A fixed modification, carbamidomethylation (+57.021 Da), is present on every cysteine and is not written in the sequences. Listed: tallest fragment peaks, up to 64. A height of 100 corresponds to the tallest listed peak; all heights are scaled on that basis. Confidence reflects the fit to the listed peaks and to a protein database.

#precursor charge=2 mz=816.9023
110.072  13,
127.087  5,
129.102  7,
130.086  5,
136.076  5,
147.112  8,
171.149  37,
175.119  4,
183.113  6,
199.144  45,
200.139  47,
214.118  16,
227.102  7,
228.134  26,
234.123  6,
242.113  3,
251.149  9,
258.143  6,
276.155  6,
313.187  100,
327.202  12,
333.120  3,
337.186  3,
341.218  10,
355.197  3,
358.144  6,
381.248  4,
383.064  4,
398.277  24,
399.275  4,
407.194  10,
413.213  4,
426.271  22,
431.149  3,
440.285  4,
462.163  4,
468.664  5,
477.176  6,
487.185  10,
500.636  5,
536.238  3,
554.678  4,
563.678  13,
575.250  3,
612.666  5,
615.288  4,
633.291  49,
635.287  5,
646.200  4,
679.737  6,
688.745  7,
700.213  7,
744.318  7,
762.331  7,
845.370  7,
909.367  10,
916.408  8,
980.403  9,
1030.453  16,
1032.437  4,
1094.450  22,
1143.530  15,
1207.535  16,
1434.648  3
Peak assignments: 313.19: b3, 633.29: y5, 200.14: NI-CO internal, 199.14: b2, 171.15: a2, 228.13: NI internal, 398.28: a4, 1094.45: y9, 426.27: b4, 214.12: VN internal, 1030.45: y9-CH4SO, 1207.54: y10, 1143.53: y10-CH4SO, 327.20: VNI internal, 407.19: y3, 341.22: NII internal, 909.37: y7, 487.19: EPEM internal, 980.40: y8, 147.11: y1, 916.41: y8-CH4SO, 762.33: y6, 845.37: y7-CH4SO, 744.32: y6-H2O, 129.10: y1-H2O, 227.10: EP internal, 258.14: y2-H2O, 358.14: PEM internal, 276.16: y2, 130.09: y1-NH3, 440.29: VNII internal, 462.16: NAM(ox)E internal, 615.29: y5-H2O, 333.12: NAM(ox) internal, 536.24: y4, 1434.65: y12
Sequence: VVNIINAM(ox)EPEMEK - 0.99
PTMs: oxidation on M8
Theoretical neutral mass: 1631.7899 Da
Precursor mass error: +0.1 ppm
Share of listed intensity explained: 80%
Bond coverage: 12 of 13
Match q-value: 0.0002
Stretches of unproven order: none

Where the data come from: The peptides come from proteins digested with trypsin. Precursors were fragmented using HCD; instrument: Q Exactive HF.